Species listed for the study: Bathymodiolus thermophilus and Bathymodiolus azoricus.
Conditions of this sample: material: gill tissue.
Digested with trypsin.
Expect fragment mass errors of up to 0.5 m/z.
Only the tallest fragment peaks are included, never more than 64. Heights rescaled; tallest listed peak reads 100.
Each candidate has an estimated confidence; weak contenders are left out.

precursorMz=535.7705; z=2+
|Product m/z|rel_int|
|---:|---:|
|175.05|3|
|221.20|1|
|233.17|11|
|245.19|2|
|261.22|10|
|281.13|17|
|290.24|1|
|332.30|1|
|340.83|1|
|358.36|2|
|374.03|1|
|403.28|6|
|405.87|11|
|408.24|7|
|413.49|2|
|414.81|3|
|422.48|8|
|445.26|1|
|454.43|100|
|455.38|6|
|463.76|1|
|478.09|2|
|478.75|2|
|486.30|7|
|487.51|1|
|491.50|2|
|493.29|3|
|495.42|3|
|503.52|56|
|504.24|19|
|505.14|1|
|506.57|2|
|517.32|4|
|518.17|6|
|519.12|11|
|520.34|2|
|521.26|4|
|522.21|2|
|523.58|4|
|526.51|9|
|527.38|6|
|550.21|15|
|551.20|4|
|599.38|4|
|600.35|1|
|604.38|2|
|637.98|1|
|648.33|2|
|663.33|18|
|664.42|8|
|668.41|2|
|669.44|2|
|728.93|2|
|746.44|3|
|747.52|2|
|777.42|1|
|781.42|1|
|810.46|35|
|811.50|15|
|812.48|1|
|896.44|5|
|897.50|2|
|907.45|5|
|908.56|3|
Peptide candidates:
* YPFLM[Oxidation]IDR (prob. 99%)
Mods: oxidation on M5
Intensity explained: 63%
Cleavages seen: 6 of 7
Stretches of unproven order: I6-D7
Identified fragments: 175.05 (y1), 403.28 (y3), 550.21 (y4), 663.33 (y5), 810.46 (y6), 405.87 (y6++), 907.45 (y7), 454.43 (y7++), 261.22 (b2), 408.24 (b3), 521.26 (b4), 668.41 (b5), 896.44 (b7), 504.24 (b4-NH3), 233.17 (a2), 493.29 (a4), 526.51 (precursor-H2O++), 505.14 (b4-NH3 isotope), 522.21 (b4 isotope), 551.20 (y4 isotope), 664.42 (y5 isotope), 811.50 (y6 isotope), 897.50 (b7 isotope), 908.56 (y7 isotope)